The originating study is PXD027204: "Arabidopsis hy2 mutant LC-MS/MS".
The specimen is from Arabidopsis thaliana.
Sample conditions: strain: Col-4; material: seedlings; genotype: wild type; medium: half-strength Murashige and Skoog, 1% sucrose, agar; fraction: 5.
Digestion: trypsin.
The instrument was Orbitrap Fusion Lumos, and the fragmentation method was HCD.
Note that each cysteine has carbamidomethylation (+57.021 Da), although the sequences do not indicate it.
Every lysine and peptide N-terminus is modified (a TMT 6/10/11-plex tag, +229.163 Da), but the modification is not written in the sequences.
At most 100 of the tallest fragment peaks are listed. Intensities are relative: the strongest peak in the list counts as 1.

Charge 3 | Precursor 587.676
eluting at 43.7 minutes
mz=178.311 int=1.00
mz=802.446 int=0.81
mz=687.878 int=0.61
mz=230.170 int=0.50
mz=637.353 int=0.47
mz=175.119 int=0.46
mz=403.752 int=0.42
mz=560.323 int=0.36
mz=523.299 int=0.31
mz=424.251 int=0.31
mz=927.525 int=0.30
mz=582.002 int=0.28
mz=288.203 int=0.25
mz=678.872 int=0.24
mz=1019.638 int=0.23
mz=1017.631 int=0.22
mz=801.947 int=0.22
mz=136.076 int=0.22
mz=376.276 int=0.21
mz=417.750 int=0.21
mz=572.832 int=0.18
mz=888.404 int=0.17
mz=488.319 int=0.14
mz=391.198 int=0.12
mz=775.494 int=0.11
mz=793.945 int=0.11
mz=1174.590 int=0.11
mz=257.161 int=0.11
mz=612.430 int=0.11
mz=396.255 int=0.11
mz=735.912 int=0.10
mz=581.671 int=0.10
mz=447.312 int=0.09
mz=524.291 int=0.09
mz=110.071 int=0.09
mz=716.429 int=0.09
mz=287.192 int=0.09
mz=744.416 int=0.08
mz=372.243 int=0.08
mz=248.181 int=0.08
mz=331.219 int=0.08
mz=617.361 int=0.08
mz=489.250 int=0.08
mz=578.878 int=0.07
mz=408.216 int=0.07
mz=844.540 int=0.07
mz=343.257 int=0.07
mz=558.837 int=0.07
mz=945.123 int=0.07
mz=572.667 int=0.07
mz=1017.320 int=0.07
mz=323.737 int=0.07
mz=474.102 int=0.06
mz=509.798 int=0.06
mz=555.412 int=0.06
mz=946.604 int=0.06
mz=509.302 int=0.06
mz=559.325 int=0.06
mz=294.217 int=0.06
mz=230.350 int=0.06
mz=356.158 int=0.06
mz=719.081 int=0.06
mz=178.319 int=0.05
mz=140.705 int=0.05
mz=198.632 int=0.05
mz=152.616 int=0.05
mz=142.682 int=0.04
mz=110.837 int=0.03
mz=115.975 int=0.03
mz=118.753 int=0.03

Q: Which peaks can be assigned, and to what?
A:
- y1, 175.119
- y4, 488.319
- y5, 617.361
- y6, 716.429
- y8, 927.525
- y10, 1174.590
- b1++, 294.217
- b3++, 417.750
- b5++, 523.299
- b6++, 572.832
- b7++, 637.353
- b8++, 687.878
- b9++, 744.416
- b10++, 793.945
- y2-NH3, 257.161
- b8-H2O++, 678.872
- b9-NH3++, 735.912
- precursor-H2O+++, 581.671
- precursor-NH3+++, 582.002
- whole tag, 230.170

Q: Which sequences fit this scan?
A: KSCPNVETIVR
Assignment confidence: very high
Alternatives: none in contention

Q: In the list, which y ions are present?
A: y1, y4, y5, y6, y8 and y10.

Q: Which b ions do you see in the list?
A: b1, b3, b5, b6, b7, b8, b9 and b10.

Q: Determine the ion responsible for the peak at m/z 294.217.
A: m/z 294.217 = b1++; the first residue (K), charge 2+.